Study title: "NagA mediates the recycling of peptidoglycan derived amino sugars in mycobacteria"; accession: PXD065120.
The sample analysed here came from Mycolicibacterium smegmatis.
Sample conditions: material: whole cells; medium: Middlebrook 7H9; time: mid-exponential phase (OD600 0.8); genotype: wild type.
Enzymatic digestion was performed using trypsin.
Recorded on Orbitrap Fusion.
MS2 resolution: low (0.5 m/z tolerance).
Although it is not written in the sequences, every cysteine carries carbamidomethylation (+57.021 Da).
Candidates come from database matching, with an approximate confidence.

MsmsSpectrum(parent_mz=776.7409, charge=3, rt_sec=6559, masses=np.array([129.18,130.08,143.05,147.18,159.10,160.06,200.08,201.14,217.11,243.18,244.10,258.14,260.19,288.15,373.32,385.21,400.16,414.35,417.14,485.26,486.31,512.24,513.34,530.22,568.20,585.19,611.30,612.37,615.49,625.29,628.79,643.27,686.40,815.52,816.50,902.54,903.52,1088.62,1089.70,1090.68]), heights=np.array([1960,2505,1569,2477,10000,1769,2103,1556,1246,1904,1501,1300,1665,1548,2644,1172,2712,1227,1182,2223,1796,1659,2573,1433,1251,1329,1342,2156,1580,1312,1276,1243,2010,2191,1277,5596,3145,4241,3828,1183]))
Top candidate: AAGAEIVNTADQVWSEAELLLK
Match probability: 0.99
Mods: none | Monoisotopic mass: 2327.2009 Da | Error: -0.0 ppm | Share of listed intensity explained: 65% | Backbone bonds with an ion: 13 of 21 | Precursor neutral mass: 2327.201 Da
Assignments:
147.18,y1
260.19,y2
373.32,y3
615.49,y5
686.40,y6
815.52,y7
902.54,y8
1088.62,y9
143.05,b2
200.08,b3
400.16,b5
513.34,b6
612.37,b7
129.18,y1-H2O
130.08,y1-NH3
485.26,a6
243.18,y2-NH3 or a4
159.10,W immonium
816.50,y7 13C
903.52,y8 13C